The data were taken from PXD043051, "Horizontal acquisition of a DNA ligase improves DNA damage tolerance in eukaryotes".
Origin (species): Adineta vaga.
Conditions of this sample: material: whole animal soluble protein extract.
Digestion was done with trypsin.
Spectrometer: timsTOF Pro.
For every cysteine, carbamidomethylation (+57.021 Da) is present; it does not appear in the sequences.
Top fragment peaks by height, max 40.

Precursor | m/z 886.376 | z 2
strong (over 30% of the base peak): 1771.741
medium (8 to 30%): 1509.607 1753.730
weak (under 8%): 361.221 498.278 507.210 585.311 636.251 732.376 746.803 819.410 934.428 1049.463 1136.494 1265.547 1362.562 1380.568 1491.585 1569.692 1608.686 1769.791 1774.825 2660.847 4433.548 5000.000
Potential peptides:
1) YVEDESDDSFSHSVR: 0.99
Mods: none | Formula: C74H106N20O31 | Calculated mass: 1770.7333 Da | Share of listed intensity explained: 86% | Backbone bonds with an ion: 12 of 14 | Measured neutral mass: 1770.737 Da
Ions assigned:
- y3, 361.221
- y4, 498.278
- y5, 585.311
- y6, 732.376
- y7, 819.410
- y8, 934.428
- y9, 1049.463
- y10, 1136.494
- y11, 1265.547
- y12, 1380.568
- y13, 1509.607
- y14, 1608.686
- b4, 507.210
- b5, 636.251
- y12-H2O, 1362.562
- y13-H2O, 1491.585
- y13-NH3++, 746.803
- prec, 1771.741